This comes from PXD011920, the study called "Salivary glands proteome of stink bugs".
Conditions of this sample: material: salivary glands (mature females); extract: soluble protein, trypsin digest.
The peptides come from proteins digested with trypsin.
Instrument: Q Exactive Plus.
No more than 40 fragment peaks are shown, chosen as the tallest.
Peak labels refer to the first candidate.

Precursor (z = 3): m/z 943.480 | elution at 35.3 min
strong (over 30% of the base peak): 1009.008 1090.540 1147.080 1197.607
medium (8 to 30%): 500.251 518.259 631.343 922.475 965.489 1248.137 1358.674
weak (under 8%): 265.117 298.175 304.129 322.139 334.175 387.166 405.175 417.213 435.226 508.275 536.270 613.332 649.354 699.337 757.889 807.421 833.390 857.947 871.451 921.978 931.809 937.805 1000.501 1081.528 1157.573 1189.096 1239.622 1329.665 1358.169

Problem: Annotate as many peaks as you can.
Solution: 833.390 -> y6 | 757.889 -> y12²⁺ | 807.421 -> y13²⁺ | 871.451 -> y14²⁺ | 921.978 -> y15²⁺ | 965.489 -> y16²⁺ | 1009.008 -> y17²⁺ | 1090.540 -> y18²⁺ | 1147.080 -> y19²⁺ | 1197.607 -> y20²⁺ | 1248.137 -> y21²⁺ | 1329.665 -> y22²⁺ | 1358.169 -> y23²⁺ | 334.175 -> b3 | 435.226 -> b4 | 536.270 -> b5 | 649.354 -> b6 | 1000.501 -> y17-NH3²⁺ | 1081.528 -> y18-H2O²⁺ | 1189.096 -> y20-NH3²⁺ | 1239.622 -> y21-NH3²⁺ | 417.213 -> b4-H2O | 518.259 -> b5-H2O | 631.343 -> b6-H2O | 508.275 -> a5 | 937.805 -> prec-NH3³⁺ | 265.117 -> int(YT) | 304.129 -> int(GYT-H2O) | 322.139 -> int(GYT) | 922.475 -> y15²⁺ iso1 | 1358.674 -> y23²⁺ iso1

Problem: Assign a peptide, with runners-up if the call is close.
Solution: IGYTTLYSSTQVSVRPLEHTQYER (99%)

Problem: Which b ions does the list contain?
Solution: b3, b4, b5 and b6.

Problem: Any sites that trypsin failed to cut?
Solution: None present.

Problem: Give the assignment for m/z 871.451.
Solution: Identity of m/z 871.451: y14²⁺ - the last 14 residues (QVSVRPLEHTQYER), charge 2+.

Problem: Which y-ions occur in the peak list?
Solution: y6, y12, y13, y14, y15, y16, y17, y18, y19, y20, y21, y22 and y23.